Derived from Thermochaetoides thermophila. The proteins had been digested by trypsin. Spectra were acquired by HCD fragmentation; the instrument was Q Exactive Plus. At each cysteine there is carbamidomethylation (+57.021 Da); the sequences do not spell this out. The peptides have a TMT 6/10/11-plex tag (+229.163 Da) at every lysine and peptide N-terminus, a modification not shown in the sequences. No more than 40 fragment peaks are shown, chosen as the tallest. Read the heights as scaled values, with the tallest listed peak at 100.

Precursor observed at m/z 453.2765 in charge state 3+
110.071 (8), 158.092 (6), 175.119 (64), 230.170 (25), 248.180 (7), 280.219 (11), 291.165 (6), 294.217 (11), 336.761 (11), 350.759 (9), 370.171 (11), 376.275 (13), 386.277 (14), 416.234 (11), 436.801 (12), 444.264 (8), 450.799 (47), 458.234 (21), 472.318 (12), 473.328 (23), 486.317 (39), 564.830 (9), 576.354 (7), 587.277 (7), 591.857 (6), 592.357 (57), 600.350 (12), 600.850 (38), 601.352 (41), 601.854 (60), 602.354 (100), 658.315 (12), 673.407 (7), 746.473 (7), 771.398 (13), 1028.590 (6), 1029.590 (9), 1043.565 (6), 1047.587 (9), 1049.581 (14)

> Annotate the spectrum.
158.092: y1-NH3 | 175.119: y1 | 230.170: intact tag | 294.217: b1^2 | 350.759: b2^2 | 370.171: y3-NH3 | 386.277: b3^2 | 450.799: b4^2 | 458.234: y4 | 486.317: b5^2 | 587.277: y5 | 592.357: b7^2 | 658.315: y6 | 771.398: y7

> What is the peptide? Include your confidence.
- KLAEAPDR | almost certain, 99%

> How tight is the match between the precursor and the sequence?
Calc. m/z 453.2783, error -4.0 ppm.